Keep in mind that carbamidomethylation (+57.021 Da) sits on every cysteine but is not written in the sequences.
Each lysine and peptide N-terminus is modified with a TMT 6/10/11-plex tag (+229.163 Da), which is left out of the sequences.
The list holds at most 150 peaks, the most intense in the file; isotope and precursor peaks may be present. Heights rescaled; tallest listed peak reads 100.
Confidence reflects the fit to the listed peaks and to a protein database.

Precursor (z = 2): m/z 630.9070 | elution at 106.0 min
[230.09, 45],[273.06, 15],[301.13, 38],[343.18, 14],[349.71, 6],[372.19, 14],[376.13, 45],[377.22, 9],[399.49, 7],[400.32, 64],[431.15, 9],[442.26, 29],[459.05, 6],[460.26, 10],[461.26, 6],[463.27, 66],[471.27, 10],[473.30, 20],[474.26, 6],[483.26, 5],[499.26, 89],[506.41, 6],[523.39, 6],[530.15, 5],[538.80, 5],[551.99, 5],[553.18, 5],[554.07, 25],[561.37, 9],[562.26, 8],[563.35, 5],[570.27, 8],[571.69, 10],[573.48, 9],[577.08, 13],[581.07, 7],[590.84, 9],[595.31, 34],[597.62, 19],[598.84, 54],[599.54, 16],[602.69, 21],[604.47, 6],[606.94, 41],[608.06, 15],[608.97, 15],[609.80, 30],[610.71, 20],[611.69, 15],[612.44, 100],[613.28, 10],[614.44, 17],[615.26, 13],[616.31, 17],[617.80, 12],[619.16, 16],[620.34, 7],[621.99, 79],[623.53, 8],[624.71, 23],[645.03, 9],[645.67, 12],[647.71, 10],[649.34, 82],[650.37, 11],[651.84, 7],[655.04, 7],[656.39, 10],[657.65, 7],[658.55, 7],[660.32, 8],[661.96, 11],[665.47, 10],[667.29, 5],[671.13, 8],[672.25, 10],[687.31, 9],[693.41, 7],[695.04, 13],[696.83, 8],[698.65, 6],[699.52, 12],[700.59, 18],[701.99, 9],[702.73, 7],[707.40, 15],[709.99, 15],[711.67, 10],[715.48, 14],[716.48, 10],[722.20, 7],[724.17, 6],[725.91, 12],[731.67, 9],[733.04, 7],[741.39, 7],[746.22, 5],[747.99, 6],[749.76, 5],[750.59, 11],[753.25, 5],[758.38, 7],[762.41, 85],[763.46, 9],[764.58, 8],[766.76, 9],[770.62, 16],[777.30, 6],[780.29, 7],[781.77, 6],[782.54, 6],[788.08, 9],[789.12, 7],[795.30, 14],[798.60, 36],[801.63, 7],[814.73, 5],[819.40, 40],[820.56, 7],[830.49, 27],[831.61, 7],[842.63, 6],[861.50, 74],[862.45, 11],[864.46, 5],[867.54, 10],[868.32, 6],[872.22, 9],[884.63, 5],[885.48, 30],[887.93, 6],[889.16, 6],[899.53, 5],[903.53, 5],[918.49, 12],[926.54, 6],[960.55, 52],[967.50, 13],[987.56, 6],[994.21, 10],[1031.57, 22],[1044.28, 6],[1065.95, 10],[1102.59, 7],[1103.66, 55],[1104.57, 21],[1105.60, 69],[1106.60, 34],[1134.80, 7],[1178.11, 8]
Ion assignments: 301.13 = b1, 372.19 = a2, 376.13 = y1, 377.22 = y1 13C, 400.32 = b2, 463.27 = y2, 471.27 = a3, 499.26 = b3, 612.44 = b4, 613.28 = b4 13C, 621.99 = p-18^2, 649.34 = y3, 650.37 = y3 13C, 762.41 = y4, 763.46 = y4 13C, 798.60 = b5, 861.50 = y5, 862.45 = y5 13C, 867.54 = b6-18, 885.48 = b6, 960.55 = y6
Likeliest peptide: AVVLWSK
Assignment confidence: confident, 99%
Lower-ranked matches: -
Explained intensity: 37% | Cleavages seen: 6 of 6 | Precursor neutral mass: 1259.799 Da

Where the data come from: Sample organism: Homo sapiens. Digestion enzyme: trypsin. The spectra come from Orbitrap Fusion, and fragmentation was by CID. Fragments were measured at unit resolution, so match them within 0.5 m/z.